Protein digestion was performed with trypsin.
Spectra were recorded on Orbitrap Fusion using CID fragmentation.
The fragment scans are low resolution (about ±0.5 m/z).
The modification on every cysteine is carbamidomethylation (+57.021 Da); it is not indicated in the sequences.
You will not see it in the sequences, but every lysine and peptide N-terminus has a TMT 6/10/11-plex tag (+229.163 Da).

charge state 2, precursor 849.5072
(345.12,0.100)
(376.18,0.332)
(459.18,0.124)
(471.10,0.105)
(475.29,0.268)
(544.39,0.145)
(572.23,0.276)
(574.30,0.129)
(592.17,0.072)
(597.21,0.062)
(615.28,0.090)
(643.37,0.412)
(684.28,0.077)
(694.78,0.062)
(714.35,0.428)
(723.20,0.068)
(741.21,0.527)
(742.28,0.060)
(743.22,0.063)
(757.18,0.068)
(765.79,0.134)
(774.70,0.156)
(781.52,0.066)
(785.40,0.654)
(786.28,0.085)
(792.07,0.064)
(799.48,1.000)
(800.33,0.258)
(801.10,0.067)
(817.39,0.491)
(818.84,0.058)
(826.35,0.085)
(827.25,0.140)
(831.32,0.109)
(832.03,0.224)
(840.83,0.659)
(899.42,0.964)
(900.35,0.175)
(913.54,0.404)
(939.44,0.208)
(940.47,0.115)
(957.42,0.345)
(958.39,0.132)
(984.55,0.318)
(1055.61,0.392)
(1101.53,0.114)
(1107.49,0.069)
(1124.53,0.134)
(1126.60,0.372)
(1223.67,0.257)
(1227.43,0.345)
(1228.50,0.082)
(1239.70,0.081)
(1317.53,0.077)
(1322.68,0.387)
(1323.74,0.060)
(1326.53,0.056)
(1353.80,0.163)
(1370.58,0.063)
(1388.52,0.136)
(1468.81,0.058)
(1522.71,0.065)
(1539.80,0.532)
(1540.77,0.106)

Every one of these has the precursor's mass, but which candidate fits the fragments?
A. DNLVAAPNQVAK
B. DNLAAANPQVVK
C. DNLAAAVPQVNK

The answer is B. Number of matched b and y ions: 9 for A, 20 for B and 14 for C.

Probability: 99%
Ion assignments: b1 (345.12) | y1 (376.18) | b2 (459.18) | y2 (475.29) | a3 (544.39) | b3 (572.23) | y3 (574.30) | a4 (615.28) | b4 (643.37) | y4-H2O (684.28) | b5 (714.35) | y5-H2O (781.52) | b6 (785.40) | b6 M+1 (786.28) | y5 (799.48) | y5 M+1 (800.33) | precursor-H2O++ (840.83) | b7 (899.42) | b7 M+1 (900.35) | y6 (913.54) | y7 (984.55) | y8 (1055.61) | b9-NH3 (1107.49) | b9 (1124.53) | y9 (1126.60) | b10 (1223.67) | y10 (1239.70) | b11 (1322.68) | b11 M+1 (1323.74) | y11 (1353.80)